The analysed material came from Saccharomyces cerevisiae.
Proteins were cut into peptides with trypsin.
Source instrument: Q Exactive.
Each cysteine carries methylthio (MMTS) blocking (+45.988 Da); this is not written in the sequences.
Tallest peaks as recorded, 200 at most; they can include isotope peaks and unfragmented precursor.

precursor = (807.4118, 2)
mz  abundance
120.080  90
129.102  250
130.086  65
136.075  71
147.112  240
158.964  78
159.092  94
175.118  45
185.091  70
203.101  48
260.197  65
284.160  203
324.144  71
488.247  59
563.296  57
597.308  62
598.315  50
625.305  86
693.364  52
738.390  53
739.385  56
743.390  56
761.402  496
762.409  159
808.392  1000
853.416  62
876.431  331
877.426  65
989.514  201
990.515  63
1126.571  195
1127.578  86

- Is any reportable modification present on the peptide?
  Modifications to report: none.

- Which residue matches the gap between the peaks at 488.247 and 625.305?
  Measured gap 137.058 versus residue mass 137.059: a match to histidine (H).

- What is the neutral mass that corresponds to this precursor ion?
  Applying (m/z − 1.00728) × 2 yields 1612.809 Da.

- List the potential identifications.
  TTVWHIDPTSSELK, 99%

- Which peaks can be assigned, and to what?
  129.102 y1-H2O, 130.086 y1-NH3, 147.112 y1, 159.092 W immonium, 185.091 b2-H2O, 203.101 b2, 260.197 y2, 284.160 b3-H2O, 324.144 int. WH, 488.247 b4, 563.296 y5, 597.308 a5, 598.315 a5 M+1, 625.305 b5, 738.390 b6, 743.390 y7-H2O, 761.402 y7, 762.409 y7 M+1, 853.416 b7, 876.431 y8, 989.514 y9, 990.515 y9 M+1, 1126.571 y10, 1127.578 y10 M+1

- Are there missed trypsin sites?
  Zero.

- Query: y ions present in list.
  y1, y2, y5, y7, y8, y9 and y10.

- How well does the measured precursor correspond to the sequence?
  m/z calculated: 807.4121. Resulting error: -0.4 ppm.

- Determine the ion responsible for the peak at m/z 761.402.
  Ion y7 is the peak at m/z 761.402: the last 7 residues (PTSSELK), charge 1+.